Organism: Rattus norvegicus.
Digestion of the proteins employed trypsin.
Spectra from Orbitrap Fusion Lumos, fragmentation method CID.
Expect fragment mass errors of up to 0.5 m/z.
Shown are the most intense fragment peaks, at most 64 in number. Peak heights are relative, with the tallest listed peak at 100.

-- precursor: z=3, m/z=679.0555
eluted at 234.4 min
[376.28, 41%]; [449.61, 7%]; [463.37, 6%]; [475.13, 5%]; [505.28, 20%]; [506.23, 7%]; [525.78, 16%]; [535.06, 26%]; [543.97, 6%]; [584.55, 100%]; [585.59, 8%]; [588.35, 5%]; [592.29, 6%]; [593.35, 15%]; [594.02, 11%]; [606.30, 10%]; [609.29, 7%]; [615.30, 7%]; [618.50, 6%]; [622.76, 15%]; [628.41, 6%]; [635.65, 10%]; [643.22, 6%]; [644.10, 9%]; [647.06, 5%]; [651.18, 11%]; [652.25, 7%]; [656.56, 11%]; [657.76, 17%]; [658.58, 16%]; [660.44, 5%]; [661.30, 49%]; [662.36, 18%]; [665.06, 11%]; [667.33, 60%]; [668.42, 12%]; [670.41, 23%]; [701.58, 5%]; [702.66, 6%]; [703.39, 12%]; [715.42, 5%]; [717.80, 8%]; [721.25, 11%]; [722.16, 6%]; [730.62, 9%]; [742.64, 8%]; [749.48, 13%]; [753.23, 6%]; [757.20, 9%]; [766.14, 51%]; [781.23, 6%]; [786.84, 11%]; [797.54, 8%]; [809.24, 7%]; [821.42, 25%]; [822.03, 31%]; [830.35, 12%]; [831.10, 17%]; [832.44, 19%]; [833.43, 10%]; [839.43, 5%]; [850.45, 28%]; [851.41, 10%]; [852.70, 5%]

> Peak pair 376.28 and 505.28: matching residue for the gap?
They sit 129.00 apart, and that matches glutamate (E) (residue mass 129.04).

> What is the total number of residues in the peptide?
Residue count: 14.

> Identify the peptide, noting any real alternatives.
(+229.16)-LLEVITSTVEDTEK(+229.16) [99%]

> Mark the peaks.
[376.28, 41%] y1; [449.61, 7%] unknown; [463.37, 6%] unknown; [475.13, 5%] unknown; [505.28, 20%] y2; [506.23, 7%] y2 M+1; [525.78, 16%] y7 2+; [535.06, 26%] unknown; [543.97, 6%] unknown; [584.55, 100%] b9-H2O 2+; [585.59, 8%] unknown; [588.35, 5%] y3-H2O; [592.29, 6%] unknown; [593.35, 15%] b9 2+; [594.02, 11%] unknown; [606.30, 10%] y3; [609.29, 7%] unknown; [615.30, 7%] unknown; [618.50, 6%] unknown; [622.76, 15%] unknown; [628.41, 6%] unknown; [635.65, 10%] unknown; [643.22, 6%] unknown; [644.10, 9%] unknown; [647.06, 5%] unknown; [651.18, 11%] unknown; [652.25, 7%] unknown; [656.56, 11%] unknown; [657.76, 17%] unknown; [658.58, 16%] unknown; [660.44, 5%] unknown; [661.30, 49%] unknown; [662.36, 18%] unknown; [665.06, 11%] unknown; [667.33, 60%] unknown; [668.42, 12%] unknown; [670.41, 23%] unknown; [701.58, 5%] unknown; [702.66, 6%] unknown; [703.39, 12%] y4-H2O; [715.42, 5%] unknown; [717.80, 8%] unknown; [721.25, 11%] y4; [722.16, 6%] y4 M+1; [730.62, 9%] unknown; [742.64, 8%] unknown; [749.48, 13%] unknown; [753.23, 6%] unknown; [757.20, 9%] unknown; [766.14, 51%] b12 2+; [781.23, 6%] unknown; [786.84, 11%] unknown; [797.54, 8%] b5; [809.24, 7%] unknown; [821.42, 25%] unknown; [822.03, 31%] unknown; [830.35, 12%] b13 2+; [831.10, 17%] unknown; [832.44, 19%] y5-H2O; [833.43, 10%] y5-H2O M+1; [839.43, 5%] unknown; [850.45, 28%] y5; [851.41, 10%] y5 M+1; [852.70, 5%] unknown

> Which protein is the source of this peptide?
Epiplakin 1 (Eppk1, A0A8I6AHY5), residues 1835 to 1848.

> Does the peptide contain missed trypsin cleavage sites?
Missed cleavages: none.

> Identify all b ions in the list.
b5, b9, b12 and b13.